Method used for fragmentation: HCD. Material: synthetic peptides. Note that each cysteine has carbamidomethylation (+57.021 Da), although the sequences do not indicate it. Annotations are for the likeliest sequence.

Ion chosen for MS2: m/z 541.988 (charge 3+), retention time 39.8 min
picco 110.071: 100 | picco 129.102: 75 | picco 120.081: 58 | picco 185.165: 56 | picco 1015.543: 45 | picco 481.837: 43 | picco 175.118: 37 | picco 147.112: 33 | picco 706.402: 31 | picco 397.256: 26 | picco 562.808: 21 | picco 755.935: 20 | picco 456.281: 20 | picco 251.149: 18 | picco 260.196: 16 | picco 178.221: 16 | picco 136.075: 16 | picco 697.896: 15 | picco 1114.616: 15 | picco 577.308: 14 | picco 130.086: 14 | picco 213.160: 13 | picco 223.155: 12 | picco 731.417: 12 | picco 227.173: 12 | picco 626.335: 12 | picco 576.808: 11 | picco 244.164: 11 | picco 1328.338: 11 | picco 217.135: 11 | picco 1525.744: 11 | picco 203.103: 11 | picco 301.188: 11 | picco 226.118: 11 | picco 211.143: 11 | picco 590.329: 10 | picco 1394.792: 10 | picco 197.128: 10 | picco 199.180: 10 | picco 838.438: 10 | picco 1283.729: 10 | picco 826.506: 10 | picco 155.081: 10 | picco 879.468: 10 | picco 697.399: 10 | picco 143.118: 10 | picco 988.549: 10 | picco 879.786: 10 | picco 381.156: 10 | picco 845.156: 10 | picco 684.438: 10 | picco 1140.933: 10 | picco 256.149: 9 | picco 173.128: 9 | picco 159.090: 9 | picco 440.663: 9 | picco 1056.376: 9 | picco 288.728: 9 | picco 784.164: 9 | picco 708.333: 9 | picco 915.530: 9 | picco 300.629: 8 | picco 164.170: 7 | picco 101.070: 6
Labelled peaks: 110.071 [Imm-H] | 120.081 [Imm-F] | 129.102 [y1-H2O] | 130.086 [y1-NH3] | 147.112 [y1] | 185.165 [a2] | 213.160 [b2] | 260.196 [y2] | 397.256 [y3] | 697.399 [y11-H2O²⁺] | 697.896 [y11-H2O²⁺ 13C] | 706.402 [y11²⁺] | 755.935 [y12²⁺]
Top candidate: IVNFSRLIFHHLK, strong